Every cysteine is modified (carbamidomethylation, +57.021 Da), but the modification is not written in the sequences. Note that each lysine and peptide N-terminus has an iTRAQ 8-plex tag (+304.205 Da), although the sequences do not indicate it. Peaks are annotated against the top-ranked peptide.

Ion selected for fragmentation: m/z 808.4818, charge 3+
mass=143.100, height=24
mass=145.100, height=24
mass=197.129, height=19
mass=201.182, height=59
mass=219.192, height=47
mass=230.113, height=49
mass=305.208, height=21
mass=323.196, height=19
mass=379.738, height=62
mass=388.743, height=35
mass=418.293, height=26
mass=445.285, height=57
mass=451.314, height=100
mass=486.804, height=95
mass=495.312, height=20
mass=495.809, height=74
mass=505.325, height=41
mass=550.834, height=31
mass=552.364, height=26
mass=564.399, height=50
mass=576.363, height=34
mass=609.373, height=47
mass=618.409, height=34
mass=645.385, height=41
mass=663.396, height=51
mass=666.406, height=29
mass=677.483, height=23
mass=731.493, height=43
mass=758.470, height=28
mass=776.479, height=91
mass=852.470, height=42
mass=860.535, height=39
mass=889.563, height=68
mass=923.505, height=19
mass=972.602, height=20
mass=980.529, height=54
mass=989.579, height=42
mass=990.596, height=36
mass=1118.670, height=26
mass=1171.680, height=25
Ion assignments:
y1 +K: 451.31
y2 +T: 552.36
y3 +N: 666.41
y5 +GE: 852.47
y6 +A: 923.51
y7 +G: 980.53
b2 +SI: 505.33
b3 +A: 576.36
b4 +S: 663.40
b5 +L: 776.48
b6 +L: 889.56
b8 +TQ: 1118.67
b4-H2O: 645.39
b5-H2O: 758.47
b7-H2O: 972.60
internal-TQ: 230.11
Sequence: SIASLLTQVLLGAGENTK
How sure: 99%
Theoretical neutral mass: 2422.4256 Da
Error: -0.9 ppm
Backbone bonds with an ion: 12 of 17
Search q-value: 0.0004
Protein: Plasma protease C1 inhibitor (SERPING1, P05155)
Protein positions: 173-190
Organism: Homo sapiens
Residues whose order the peaks leave open: S1-I2, T7-Q8, V9-L11, G14-E15

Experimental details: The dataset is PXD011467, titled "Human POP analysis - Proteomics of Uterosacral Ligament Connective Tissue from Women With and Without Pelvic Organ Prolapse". The sample was prepared from Homo sapiens. Recorded for this sample: material: uterosacral ligament connective tissue. The protease used was trypsin. The peptides were measured on Q Exactive.